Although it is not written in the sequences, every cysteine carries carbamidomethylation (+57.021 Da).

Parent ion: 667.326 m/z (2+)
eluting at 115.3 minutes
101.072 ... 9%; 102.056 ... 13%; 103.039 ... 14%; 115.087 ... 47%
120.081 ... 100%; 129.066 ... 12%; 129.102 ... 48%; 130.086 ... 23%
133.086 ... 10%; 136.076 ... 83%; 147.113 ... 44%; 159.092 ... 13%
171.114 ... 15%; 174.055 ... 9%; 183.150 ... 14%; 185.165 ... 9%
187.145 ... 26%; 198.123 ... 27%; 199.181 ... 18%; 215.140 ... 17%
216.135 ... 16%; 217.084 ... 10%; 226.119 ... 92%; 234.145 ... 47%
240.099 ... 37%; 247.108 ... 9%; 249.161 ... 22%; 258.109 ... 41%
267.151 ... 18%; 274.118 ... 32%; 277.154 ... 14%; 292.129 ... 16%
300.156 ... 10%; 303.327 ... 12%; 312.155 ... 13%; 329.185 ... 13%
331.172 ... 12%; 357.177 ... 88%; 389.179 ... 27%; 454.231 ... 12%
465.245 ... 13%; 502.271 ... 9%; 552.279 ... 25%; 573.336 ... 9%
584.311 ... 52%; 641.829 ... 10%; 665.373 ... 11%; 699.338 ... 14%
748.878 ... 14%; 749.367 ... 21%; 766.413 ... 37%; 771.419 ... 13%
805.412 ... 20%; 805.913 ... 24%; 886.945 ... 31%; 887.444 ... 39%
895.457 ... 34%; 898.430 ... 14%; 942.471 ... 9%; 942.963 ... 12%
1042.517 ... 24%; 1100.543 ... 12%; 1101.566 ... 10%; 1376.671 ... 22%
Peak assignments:
147.113  y1
465.245  y4
552.279  y5
665.373  y6
766.413  y7
895.457  y8
1042.517  y9
292.129  b3
129.102  y1-18
130.086  y1-17
274.118  b3-18
102.056  immonium E
120.081  immonium F
159.092  immonium W
Hits:
1. GSFFETLSGW[+3.9949]AK: fairly high, 85%
PTMs: oxidation to kynurenine on W10; Formula: C62H88N14O19; Calculated mass: 1332.6350 Da; Intensity explained: 28%; Bonds covered: 7 of 11; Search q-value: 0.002; Order not fixed by the main ion series: G1-F3, G9-A11

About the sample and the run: Protease: trypsin. Fragment ions were generated by HCD.